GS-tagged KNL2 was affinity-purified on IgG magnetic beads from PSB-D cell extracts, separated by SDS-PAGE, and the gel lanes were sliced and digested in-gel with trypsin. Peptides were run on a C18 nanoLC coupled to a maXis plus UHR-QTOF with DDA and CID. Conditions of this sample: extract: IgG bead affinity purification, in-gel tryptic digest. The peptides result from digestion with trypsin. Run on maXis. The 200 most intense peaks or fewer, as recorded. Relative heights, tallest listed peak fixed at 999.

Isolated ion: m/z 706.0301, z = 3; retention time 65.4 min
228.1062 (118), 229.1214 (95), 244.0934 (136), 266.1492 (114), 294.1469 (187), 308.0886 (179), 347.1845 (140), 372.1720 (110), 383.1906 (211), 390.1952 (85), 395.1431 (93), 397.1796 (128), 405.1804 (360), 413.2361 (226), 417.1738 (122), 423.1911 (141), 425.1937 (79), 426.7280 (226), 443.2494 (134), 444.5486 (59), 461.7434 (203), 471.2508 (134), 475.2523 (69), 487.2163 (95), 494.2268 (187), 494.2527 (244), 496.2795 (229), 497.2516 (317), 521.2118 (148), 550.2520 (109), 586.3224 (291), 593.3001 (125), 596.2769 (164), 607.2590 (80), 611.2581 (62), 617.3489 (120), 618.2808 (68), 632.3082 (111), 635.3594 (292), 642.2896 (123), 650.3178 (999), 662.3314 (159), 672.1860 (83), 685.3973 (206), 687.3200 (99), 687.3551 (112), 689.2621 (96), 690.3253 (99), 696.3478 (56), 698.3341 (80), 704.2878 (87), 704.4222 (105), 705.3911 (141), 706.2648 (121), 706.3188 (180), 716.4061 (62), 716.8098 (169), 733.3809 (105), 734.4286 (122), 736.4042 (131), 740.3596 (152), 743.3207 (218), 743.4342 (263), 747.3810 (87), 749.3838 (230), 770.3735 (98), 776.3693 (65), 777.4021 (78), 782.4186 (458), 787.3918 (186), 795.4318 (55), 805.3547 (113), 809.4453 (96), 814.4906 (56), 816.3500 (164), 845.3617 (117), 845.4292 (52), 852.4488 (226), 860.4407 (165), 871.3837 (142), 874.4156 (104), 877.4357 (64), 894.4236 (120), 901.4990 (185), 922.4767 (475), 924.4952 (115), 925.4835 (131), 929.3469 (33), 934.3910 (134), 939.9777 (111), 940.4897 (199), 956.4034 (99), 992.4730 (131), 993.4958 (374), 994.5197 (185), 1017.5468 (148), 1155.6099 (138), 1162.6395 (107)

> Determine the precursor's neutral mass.
Neutral mass: 2115.068 Da; formula: (m/z − 1.00728) × 3.

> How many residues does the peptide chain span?
20 residues.

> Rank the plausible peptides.
GHVLDLFASALDQVGVAEM(+15.99)K (confidence 0.99)

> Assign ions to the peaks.
650.32 -> y6; 922.48 -> b9-18; 782.42 -> b7; 405.18 -> y3-18; 635.36 -> b6; 586.32 -> y6-64; 749.38 -> y7; 461.74 -> b9-18(2+); 940.49 -> b9; 294.15 -> y2; 494.23 -> y4; 423.19 -> y3; 992.47 -> y9; 593.30 -> y5; 617.35 -> b6-18; 632.31 -> y12(2+); 877.44 -> y8

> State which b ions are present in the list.
b6, b7 and b9.